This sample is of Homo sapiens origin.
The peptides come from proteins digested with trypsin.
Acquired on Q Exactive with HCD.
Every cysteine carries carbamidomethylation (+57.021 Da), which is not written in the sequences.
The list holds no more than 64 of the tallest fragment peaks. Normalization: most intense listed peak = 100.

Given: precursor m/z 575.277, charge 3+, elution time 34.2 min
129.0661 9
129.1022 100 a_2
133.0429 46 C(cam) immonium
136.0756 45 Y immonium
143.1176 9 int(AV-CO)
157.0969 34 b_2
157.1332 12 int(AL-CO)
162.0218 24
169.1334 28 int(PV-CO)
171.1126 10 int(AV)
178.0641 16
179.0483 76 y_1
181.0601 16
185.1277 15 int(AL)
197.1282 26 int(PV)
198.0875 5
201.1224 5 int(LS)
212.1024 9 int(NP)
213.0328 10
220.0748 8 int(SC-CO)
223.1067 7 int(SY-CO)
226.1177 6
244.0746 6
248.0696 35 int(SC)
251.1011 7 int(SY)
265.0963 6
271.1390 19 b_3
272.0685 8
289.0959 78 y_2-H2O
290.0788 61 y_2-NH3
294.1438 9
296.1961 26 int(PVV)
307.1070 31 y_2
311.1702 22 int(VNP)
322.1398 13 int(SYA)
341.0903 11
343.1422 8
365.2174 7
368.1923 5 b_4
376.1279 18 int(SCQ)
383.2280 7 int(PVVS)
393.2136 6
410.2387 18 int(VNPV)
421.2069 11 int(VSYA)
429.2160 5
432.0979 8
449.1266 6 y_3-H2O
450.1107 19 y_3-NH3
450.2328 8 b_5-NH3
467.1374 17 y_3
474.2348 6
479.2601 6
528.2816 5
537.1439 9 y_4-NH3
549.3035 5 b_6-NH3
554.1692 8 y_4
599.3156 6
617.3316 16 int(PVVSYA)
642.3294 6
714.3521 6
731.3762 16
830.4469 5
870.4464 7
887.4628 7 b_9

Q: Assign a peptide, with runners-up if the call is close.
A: GVNPVVSYAVALSCQC
Certainty: almost certain

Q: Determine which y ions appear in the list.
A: y1, y2, y3 and y4.

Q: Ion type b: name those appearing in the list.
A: b2, b3, b4 and b9.

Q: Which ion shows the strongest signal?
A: The peak at m/z 129.1022 is the ion a_2, which here means the first 2 residues (GV), charge 1+, minus CO.